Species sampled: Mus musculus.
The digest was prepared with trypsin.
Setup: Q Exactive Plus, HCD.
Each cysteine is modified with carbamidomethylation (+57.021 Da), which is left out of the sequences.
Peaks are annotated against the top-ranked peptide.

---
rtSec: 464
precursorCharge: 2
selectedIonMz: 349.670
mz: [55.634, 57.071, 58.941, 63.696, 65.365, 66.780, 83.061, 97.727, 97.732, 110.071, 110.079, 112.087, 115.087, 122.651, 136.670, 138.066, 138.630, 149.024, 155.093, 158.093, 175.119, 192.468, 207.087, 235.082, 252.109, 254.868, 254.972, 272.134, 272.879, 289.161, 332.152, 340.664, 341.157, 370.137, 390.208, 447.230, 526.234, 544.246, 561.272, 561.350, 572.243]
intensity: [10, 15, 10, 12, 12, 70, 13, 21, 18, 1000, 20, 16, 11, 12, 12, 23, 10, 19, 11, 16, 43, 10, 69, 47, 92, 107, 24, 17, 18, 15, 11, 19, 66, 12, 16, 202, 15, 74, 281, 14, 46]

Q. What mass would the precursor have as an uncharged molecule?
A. Result 697.325 Da; calc: (m/z − 1.00728) × 2.

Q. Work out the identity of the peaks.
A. y1 = 175.119, y3 = 289.161, y4 = 390.208, y5 = 447.230, y6 = 561.272, b2 = 252.109, y1-NH3 = 158.093, y3-NH3 = 272.134, y6-NH3 = 544.246, b2-NH3 = 235.082, prec-H2O++ = 340.664, prec-NH3++ = 341.157, immonium H = 110.071, immonium R-NH3 = 112.087

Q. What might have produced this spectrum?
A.
#1 HNGTGGR [0.99]

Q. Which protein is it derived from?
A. Peptidyl-prolyl cis-trans isomerase F, mitochondrial (Ppif, Q99KR7), residues 111 to 117; number of other genes with the same peptide: 1.

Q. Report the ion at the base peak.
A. Ion: immonium H. m/z: 110.071. Corresponds to the immonium ion of histidine.

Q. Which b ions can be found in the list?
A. b2.

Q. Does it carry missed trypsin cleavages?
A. None.